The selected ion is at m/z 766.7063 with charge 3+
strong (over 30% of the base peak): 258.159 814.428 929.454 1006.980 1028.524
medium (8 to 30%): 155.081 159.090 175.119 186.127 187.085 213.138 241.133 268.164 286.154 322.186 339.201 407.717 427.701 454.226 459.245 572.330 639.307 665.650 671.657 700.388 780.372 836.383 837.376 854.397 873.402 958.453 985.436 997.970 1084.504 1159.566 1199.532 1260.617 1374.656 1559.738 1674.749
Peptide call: WVPGLADGQNTMVN(deam)NQLHFR
Probability correct: 99%
Modifications: deamidation on N14
Molecular formula: C101H152N30O30S
Share of listed intensity explained: 81%
Bonds covered: 16 of 19
Observed mass: 2297.097 Da
Residues whose order the peaks leave open: W1-V2, G4-L5, G8-Q9
Explained peaks:
175.119  y1
322.186  y2
459.245  y3
572.330  y4
700.388  y5
814.428  y6
407.717  y6^2
929.454  y7
1028.524  y8
1159.566  y9
1260.617  y10
1374.656  y11
1559.738  y13
780.372  y13^2
1674.749  y14
873.402  y15^2
958.453  y17^2
639.307  y17^3
1006.980  y18^2
671.657  y18^3
286.154  b2
997.970  y18-H2O^2
258.159  a2
155.081  int. PG
268.164  int. PGL
339.201  int. PGLA
454.226  int. PGLAD
159.090  W immonium

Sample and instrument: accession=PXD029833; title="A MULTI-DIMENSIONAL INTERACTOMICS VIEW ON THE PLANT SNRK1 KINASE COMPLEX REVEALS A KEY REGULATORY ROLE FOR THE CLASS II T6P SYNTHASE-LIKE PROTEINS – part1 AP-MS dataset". Sample source (organism): Arabidopsis thaliana. Digestion was done with trypsin.